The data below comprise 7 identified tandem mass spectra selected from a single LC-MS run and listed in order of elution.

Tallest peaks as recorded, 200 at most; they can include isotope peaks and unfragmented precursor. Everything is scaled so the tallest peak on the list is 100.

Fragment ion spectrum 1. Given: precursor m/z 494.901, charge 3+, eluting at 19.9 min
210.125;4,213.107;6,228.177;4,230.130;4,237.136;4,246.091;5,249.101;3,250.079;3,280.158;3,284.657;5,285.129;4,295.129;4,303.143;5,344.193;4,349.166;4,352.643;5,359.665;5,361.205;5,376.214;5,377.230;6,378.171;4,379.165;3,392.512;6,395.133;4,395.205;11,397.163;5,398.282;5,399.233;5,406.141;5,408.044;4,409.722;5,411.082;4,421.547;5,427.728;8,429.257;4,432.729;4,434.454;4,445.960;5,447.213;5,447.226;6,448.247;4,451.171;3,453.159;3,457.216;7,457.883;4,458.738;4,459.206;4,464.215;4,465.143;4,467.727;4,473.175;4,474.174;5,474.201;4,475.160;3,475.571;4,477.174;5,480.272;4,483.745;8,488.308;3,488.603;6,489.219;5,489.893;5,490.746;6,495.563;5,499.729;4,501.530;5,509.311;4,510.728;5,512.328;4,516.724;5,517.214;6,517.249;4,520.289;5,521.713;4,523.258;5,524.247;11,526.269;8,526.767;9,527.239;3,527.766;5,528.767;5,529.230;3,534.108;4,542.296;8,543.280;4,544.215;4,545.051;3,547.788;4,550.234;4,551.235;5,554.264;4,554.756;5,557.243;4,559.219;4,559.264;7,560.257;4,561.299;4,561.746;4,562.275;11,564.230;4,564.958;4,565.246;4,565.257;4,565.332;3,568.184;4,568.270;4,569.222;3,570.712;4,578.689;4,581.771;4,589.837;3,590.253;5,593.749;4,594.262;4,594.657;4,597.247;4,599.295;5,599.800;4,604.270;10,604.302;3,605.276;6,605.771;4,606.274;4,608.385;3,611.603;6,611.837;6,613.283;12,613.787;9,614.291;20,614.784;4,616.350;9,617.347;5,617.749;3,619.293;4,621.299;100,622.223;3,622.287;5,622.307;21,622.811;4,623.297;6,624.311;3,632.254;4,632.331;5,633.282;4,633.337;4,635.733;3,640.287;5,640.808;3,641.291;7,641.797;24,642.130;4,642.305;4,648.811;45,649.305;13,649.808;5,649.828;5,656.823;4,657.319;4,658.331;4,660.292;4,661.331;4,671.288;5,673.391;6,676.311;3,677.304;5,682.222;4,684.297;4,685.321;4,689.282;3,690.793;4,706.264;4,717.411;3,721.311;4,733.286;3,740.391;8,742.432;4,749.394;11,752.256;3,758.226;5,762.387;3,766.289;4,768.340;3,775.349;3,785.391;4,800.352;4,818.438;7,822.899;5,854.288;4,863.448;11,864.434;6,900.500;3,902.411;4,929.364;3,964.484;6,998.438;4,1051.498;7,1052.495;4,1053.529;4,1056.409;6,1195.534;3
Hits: {"WAC(pam)STNKPEGYR": "secure"}
PTMs: propionamide on C3 | Source protein: FAS-associated factor 2 (FAF2, Q96CS3) | Protein positions: 209-220 | Organism: Homo sapiens | Cleavage: one end was not made by the enzyme
Marked peaks: y3 395.21, y4 524.25, y5 621.30, y6 749.39, y7 863.45, y8 964.48, y9 1051.50, y9 2+ 526.27, y10 2+ 613.28, y11 2+ 648.81, y3-NH3 378.17, y5-NH3 604.27, y9-H2O 2+ 517.25, y11-NH3 2+ 640.29, a2 230.13, precursor-NH3 3+ 489.22, int(TNK) 344.19, int(C(pam)STN) 477.17, y9 2+ iso1 526.77, y5-NH3 iso1 605.28, y5-NH3 iso2 606.27, y10 2+ iso1 613.79, y5 iso1 622.31, y9 iso1 1052.50

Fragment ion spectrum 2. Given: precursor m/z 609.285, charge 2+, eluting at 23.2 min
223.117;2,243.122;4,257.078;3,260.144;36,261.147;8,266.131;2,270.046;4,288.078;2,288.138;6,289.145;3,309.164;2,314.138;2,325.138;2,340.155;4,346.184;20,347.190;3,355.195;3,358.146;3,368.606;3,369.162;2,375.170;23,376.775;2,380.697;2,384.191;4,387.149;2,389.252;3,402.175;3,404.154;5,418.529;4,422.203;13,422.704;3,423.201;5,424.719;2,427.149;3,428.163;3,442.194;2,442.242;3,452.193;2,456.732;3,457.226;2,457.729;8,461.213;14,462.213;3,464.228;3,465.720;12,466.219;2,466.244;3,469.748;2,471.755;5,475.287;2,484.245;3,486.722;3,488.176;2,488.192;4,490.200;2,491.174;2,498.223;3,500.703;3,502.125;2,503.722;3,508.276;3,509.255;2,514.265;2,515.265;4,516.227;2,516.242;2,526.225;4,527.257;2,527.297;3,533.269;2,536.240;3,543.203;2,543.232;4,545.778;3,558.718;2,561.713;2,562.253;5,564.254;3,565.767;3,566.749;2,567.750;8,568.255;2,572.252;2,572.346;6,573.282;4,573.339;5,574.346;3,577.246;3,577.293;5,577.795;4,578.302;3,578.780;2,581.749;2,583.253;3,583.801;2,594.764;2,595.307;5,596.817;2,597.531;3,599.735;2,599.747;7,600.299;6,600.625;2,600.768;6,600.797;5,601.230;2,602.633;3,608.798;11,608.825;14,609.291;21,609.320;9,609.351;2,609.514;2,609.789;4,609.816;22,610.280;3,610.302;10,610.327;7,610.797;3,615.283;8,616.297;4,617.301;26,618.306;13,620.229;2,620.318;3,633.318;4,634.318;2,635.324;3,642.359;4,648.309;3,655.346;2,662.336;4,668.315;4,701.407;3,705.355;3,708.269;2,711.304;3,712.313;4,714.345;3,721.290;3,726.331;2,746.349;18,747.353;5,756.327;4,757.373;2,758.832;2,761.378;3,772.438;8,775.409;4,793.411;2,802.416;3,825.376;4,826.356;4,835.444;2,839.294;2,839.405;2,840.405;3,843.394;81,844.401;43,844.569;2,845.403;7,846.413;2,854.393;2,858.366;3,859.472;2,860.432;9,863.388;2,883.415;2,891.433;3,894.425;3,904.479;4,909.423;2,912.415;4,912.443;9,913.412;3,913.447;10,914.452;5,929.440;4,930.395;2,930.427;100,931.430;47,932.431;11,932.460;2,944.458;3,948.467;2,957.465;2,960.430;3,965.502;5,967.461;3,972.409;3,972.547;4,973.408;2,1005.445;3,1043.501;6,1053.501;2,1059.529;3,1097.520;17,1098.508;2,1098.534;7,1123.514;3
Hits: {"C(pam)ISPEGVN(deam)GNR": "secure"}
PTMs: propionamide on C1 and deamidation on N8 | Source protein: Serine/threonine-protein kinase DCLK2 (DCLK2, Q8N568) | Protein positions: 373-383 | Organism: Homo sapiens
Marked peaks: y3 346.18, y4 461.21, y6 617.30, y7 746.35, y8 843.39, y8 2+ 422.20, y9 930.43, y9 2+ 465.72, y10 1043.50, b2 288.14, b3 375.17, y8-H2O 825.38, y8-NH3 826.36, y9-H2O 912.42, b5-H2O 583.25, a2 260.14, precursor-NH3 2+ 600.77, int(SPE) 314.14, int(PEGVN(deam)) 498.22, a2 iso1 261.15, y3 iso1 347.19, y8 2+ iso1 422.70, y4 iso1 462.21, y9 2+ iso1 466.22, y6 iso1 618.31, y7 iso1 747.35, y8 iso1 844.40, y8 iso2 845.40, y8 iso3 846.41, y9-H2O iso1 913.41, y9 iso1 931.43, y9 iso2 932.43

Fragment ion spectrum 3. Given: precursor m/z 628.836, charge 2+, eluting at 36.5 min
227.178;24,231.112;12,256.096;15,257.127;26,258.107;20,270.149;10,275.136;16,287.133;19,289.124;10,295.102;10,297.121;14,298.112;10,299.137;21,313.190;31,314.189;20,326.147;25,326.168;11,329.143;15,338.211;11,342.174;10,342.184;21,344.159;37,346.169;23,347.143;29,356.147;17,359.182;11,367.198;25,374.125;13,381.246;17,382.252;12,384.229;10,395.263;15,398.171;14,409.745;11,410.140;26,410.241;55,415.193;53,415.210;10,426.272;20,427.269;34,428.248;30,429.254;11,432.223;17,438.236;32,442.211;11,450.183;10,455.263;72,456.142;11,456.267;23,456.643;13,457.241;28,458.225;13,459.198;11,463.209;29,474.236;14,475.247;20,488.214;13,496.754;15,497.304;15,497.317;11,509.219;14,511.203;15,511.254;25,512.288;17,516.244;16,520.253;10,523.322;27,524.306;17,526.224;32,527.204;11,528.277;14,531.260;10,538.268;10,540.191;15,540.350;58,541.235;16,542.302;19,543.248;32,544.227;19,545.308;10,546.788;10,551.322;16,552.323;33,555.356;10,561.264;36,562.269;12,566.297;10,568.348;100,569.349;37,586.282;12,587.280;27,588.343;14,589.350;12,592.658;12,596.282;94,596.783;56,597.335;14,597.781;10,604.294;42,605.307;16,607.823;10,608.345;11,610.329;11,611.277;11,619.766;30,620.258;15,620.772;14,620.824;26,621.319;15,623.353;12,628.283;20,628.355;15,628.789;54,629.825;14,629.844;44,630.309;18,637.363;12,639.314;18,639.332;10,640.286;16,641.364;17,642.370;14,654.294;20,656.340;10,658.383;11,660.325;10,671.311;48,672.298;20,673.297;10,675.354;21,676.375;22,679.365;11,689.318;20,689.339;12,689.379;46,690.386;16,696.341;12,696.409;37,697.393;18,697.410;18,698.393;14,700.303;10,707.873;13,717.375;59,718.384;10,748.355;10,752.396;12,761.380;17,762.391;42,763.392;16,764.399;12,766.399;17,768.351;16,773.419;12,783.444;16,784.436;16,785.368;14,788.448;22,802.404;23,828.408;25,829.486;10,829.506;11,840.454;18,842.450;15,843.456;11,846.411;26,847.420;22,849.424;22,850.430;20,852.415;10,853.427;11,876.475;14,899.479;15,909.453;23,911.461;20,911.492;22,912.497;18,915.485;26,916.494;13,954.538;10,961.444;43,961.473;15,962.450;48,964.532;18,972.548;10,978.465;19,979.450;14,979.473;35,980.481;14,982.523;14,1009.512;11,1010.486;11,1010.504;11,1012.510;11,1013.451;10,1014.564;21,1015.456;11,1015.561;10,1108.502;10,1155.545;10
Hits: {"AAAQLLQSQAQQ": "secure"}
PTMs: none | Source protein: Septin-11 (SEPTIN11, Q9NVA2) | Protein positions: 400-411 | Organism: Homo sapiens | Cleavage: one end was not made by the enzyme
Marked peaks: y2 275.14, y3 346.17, y4 474.24, y5 561.26, y6 689.32, y7 802.40, y8 915.49, b4 342.18, b5 455.26, b6 568.35, b7 696.41, b8 783.44, b9 911.49, b10 982.52, y2-H2O 257.13, y2-NH3 258.11, y3-NH3 329.14, y5-H2O 543.25, y5-NH3 544.23, y6-H2O 671.31, y6-NH3 672.30, y7-NH3 785.37, b5-NH3 438.24, b6-NH3 551.32, b8-NH3 766.40, b10-H2O 964.53, a5 427.27, a6 540.35, a10 954.54, int(SQA) 287.13, int(AQL) 313.19, int(QSQ-H2O) 326.15, int(QSQ) 344.16, int(QSQA) 415.19, int(AQLL) 426.27, int(LQSQ) 457.24, b5 iso1 456.27, y5 iso1 562.27, b6 iso1 569.35, y6-NH3 iso1 673.30, b7 iso1 697.41, b9 iso1 912.50, y8 iso1 916.49

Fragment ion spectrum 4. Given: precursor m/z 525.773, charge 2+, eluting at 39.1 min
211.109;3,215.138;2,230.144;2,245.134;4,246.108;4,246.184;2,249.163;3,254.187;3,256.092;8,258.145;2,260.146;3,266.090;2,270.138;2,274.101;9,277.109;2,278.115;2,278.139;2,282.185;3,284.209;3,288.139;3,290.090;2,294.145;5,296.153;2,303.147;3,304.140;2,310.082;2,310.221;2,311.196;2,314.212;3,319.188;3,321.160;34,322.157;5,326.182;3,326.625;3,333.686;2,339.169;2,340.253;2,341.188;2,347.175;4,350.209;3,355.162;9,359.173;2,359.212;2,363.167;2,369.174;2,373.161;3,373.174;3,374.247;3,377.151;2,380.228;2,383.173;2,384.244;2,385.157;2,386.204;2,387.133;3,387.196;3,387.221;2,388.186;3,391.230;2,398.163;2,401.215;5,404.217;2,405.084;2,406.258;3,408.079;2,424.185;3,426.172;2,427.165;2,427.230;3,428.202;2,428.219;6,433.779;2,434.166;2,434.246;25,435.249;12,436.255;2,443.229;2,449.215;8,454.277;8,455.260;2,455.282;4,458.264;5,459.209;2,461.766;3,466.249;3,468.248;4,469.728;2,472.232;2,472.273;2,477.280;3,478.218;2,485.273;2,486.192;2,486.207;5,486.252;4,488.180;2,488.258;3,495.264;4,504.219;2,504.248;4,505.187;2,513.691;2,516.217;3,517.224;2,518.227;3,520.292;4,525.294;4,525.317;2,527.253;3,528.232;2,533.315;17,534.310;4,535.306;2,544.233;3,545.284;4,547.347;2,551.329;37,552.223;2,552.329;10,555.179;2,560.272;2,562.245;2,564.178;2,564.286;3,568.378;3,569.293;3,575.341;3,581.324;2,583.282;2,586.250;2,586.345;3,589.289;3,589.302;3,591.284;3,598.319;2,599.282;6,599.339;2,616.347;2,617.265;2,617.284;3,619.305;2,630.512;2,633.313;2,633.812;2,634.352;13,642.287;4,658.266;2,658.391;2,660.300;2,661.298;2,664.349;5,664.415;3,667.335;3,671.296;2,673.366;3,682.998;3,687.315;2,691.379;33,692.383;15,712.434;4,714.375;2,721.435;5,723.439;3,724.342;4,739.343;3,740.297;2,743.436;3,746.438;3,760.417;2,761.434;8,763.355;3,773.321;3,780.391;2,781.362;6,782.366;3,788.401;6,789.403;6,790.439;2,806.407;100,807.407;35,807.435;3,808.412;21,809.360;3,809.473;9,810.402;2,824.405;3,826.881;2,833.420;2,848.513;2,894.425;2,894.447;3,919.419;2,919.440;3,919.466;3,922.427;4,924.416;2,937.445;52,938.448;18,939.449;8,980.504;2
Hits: {"LMDGTVLC(pam)K": "secure"}
PTMs: propionamide on C8 | Source protein: Transgelin-3 (TAGLN3, Q9UI15) | Protein positions: 56-64 | Organism: Homo sapiens | Cleavage: one end was not made by the enzyme
Marked peaks: y2 321.16, y3 434.25, y4 533.32, y5 634.35, y6 691.38, y7 806.41, y8 937.45, b2 245.13, b5 518.23, b6 617.28, y2-H2O 303.15, y5-H2O 616.35, y6-H2O 673.37, y7-H2O 788.40, y8-H2O 919.44, b6-H2O 599.28, a6 589.30, int(DGT-H2O) 256.09, int(GTV) 258.15, int(DGT) 274.10, int(LC(pam)) 288.14, int(DGTV) 373.17, y3 iso1 435.25, y3 iso2 436.26, y6 iso1 692.38, y7-H2O iso1 789.40, y7 iso1 807.41, y7 iso2 808.41, y8 iso1 938.45, y8 iso2 939.45

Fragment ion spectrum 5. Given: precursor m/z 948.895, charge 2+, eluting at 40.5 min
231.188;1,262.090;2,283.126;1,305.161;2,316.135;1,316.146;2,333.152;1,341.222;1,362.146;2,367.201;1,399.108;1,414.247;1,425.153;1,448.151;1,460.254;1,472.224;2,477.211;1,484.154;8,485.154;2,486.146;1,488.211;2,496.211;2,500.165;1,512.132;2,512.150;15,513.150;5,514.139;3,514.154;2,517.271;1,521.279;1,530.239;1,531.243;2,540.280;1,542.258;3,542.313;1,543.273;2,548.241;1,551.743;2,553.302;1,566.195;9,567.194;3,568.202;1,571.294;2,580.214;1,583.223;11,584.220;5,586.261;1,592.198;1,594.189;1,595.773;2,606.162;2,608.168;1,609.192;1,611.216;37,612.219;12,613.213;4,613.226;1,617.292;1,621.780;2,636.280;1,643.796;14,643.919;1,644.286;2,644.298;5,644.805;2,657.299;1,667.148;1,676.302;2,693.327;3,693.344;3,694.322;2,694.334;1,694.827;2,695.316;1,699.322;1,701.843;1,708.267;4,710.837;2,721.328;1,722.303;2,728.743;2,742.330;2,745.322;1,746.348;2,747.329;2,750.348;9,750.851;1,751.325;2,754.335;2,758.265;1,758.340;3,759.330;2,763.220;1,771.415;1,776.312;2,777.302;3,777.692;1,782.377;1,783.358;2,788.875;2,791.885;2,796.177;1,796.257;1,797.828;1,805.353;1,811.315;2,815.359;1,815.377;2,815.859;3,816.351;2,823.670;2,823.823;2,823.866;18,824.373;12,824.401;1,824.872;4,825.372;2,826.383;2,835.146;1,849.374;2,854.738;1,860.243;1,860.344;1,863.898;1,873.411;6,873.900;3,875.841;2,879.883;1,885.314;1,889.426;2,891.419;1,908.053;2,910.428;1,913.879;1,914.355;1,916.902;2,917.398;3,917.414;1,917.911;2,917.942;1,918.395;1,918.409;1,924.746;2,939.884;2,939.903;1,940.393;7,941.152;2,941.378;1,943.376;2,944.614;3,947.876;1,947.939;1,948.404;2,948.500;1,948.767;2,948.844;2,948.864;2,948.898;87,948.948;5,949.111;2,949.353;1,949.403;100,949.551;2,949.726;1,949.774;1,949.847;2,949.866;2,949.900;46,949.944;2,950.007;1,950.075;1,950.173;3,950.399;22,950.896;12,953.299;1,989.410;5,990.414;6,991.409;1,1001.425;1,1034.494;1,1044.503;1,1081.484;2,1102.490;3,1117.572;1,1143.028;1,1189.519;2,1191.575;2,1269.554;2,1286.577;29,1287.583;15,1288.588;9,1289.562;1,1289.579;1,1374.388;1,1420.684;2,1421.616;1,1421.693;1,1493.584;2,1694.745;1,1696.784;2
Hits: {"C(triox)VM(ox)NVPSLC(pam)GTDHTER": "probable"}
PTMs: trioxidation on C1, oxidation on M3 and propionamide on C9 | Source protein: Protein kinase C beta type (PRKCB, P05771) | Protein positions: 143-158 | Organism: Homo sapiens
Marked peaks: y5 657.30, y6 758.34, y7 815.36, y8 989.41, y9 1102.49, y9 2+ 551.74, y10 1189.52, y11 1286.58, y11 2+ 643.80, y12 2+ 693.33, y13 2+ 750.35, y14 2+ 823.87, y15 2+ 873.41, b4 512.15, b5 611.22, b6 708.27, y10-H2O 2+ 586.26, y11-NH3 1269.55, b4-CH4SO 448.15, b5-NH3 594.19, a4 484.15, a5 583.22, precursor-CH4SO 2+ 916.90, precursor-H2O 2+ 939.88, precursor-NH3 2+ 940.39, precursor 2+ 948.90, int(PSLC(pam)) 472.22, a4 iso1 485.15, b4 iso1 513.15, b4 iso2 514.15, b5 iso1 612.22, b5 iso2 613.23, y11 2+ iso1 644.30, y11 2+ iso2 644.81, y13 2+ iso1 750.85, y14 2+ iso1 824.37, y14 2+ iso2 824.87, y14 2+ iso3 825.37, precursor-CH4SO 2+ iso1 917.40, y8 iso1 990.41, y8 iso2 991.41, y11 iso1 1287.58, y11 iso2 1288.59

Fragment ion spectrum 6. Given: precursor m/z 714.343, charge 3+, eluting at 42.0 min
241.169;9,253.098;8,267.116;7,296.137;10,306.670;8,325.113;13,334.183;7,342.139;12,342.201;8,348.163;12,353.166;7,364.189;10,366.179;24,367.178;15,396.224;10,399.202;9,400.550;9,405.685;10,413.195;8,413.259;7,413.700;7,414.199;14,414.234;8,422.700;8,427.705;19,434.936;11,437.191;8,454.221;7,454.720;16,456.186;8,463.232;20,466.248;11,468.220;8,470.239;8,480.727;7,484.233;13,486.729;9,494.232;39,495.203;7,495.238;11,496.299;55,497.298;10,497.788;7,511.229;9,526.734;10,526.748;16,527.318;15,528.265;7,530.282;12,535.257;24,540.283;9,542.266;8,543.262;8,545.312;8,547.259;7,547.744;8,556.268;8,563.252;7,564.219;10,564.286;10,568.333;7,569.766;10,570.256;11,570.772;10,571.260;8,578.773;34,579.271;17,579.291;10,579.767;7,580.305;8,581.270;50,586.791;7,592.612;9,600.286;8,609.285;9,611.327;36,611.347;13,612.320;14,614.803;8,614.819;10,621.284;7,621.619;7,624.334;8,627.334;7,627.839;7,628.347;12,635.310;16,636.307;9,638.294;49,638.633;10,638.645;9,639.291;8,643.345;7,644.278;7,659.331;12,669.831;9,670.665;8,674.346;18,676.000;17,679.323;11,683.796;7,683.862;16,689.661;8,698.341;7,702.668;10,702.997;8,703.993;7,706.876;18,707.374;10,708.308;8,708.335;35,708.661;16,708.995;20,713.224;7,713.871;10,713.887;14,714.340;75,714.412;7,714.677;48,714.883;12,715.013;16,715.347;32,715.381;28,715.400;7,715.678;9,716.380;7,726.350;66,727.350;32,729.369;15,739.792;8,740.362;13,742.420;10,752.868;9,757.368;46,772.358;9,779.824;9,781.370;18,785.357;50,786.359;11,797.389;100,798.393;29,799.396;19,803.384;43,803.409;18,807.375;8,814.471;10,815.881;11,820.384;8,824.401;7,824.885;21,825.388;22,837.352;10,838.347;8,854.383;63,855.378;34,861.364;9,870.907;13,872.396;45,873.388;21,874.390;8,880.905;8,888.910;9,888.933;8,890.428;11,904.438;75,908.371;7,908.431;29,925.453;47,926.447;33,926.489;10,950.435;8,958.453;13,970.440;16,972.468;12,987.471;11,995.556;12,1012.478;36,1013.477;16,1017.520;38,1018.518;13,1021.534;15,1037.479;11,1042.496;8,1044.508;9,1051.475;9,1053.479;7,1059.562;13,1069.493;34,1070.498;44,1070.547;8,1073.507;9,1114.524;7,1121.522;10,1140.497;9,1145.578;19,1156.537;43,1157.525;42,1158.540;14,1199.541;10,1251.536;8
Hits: {"N(deam)LHQSGFSLSGSQADDHIAR": "secure"}
PTMs: deamidation on N1 | Source protein: Dihydropyrimidinase-related protein 4 (DPYSL4, O14531) | Protein positions: 533-552 | Organism: Homo sapiens
Marked peaks: y4 496.30, y5 611.33, y6 726.35, y7 797.39, y7 2+ 399.20, y8 925.45, y8 2+ 463.23, y9 1012.48, y10 1069.49, y10 2+ 535.26, y11 1156.54, y11 2+ 578.77, y12 2+ 635.31, y16 2+ 824.40, y19 3+ 676.00, b3 366.18, b4 494.23, b5 581.27, b6 638.29, b7 785.36, b8 872.40, b14 2+ 708.34, y8-NH3 908.43, y8-H2O 2+ 454.22, y8-NH3 2+ 454.72, y10-H2O 1051.48, y10-NH3 2+ 526.75, y11-H2O 2+ 569.77, y11-NH3 2+ 570.26, y13-H2O 2+ 669.83, y15-NH3 2+ 772.36, y16-NH3 2+ 815.88, b3-H2O 348.16, b5-H2O 563.25, b8-H2O 854.38, b9-H2O 2+ 484.23, b11-H2O 2+ 556.27, b12-NH3 1199.54, a7 757.37, precursor-NH3 3+ 708.66, precursor 3+ 714.34, b4 iso1 495.24, y4 iso1 497.30, y11 2+ iso1 579.27, y11 2+ iso2 579.77, precursor-NH3 3+ iso1 709.00, precursor 3+ iso1 714.68, precursor 3+ iso2 715.01, precursor 3+ iso3 715.35, y6 iso1 727.35, b7 iso1 786.36, y7 iso1 798.39, y7 iso2 799.40, y9 iso1 1013.48, y10 iso1 1070.50

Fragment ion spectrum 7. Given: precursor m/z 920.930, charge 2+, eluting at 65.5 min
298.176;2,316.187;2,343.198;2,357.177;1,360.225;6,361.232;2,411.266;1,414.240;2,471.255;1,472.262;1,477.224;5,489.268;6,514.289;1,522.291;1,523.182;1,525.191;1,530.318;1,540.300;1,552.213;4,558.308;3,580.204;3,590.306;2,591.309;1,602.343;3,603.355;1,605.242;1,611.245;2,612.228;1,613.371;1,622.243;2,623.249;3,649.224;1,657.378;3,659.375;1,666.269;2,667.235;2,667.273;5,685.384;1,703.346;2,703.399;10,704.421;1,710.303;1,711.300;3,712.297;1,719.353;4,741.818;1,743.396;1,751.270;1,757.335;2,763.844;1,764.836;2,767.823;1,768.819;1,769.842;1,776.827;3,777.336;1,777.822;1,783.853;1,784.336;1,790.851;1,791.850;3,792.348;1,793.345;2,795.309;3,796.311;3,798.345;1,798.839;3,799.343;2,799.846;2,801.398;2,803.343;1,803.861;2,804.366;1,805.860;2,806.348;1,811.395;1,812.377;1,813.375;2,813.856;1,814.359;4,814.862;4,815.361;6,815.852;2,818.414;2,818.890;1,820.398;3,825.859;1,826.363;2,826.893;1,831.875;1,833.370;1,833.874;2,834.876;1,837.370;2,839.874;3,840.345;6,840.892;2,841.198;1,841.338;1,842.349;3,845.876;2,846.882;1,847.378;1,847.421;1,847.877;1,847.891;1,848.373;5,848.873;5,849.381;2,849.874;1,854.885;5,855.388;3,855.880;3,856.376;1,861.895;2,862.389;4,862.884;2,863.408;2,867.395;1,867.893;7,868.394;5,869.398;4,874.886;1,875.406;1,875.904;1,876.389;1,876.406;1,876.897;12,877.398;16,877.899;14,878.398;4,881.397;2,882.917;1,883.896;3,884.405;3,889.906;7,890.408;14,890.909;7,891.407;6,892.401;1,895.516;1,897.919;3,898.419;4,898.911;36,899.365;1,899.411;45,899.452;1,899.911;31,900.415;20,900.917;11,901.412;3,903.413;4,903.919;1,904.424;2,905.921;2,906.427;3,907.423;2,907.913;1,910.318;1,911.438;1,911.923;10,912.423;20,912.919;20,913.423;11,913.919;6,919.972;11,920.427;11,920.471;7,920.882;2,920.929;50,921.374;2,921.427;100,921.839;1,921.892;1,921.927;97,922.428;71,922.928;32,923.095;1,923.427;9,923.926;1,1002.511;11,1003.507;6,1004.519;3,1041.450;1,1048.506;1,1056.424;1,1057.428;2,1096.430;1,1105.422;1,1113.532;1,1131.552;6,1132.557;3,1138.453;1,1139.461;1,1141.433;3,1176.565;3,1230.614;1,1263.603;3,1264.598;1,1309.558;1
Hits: {"TITLEVEPSDTIENVK + an iron(III) ion in place of three protons (+52.911 Da) (site open)": "probable"}
Marked peaks: y3 360.23, y4 489.27, y6 703.40, y9 1002.51, y10 1131.55, y11 1230.61, y14 2+ 813.86, b3 316.19, b10 1138.45, y3-NH3 343.20, y4-H2O 471.26, y6-H2O 685.38, y7-NH3 801.40, y10-H2O 1113.53, y15-NH3 2+ 861.90, b3-H2O 298.18, precursor-H2O 2+ 911.92, precursor 2+ 920.93, int(IEN) 357.18, y3 iso1 361.23, precursor-H2O 2+ iso1 912.42, precursor-H2O 2+ iso2 912.92, precursor-H2O 2+ iso3 913.42, precursor 2+ iso1 921.43, precursor 2+ iso2 921.93, precursor 2+ iso3 922.43, y9 iso1 1003.51, y9 iso2 1004.52, y10 iso1 1132.56, b10 iso1 1139.46

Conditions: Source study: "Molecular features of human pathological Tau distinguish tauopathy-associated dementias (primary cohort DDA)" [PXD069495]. The material is from Homo sapiens. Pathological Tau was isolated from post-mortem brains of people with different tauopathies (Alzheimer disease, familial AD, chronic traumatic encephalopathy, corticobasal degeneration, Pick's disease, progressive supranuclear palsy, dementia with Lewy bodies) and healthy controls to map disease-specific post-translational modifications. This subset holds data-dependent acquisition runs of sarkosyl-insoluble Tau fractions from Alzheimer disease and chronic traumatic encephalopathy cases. Experimental condition: material: cerebral cortex; clinical group: chronic traumatic encephalopathy; extract: sarkosyl-insoluble fraction. Protein cleavage by trypsin. Analysis was carried out on timsTOF Pro.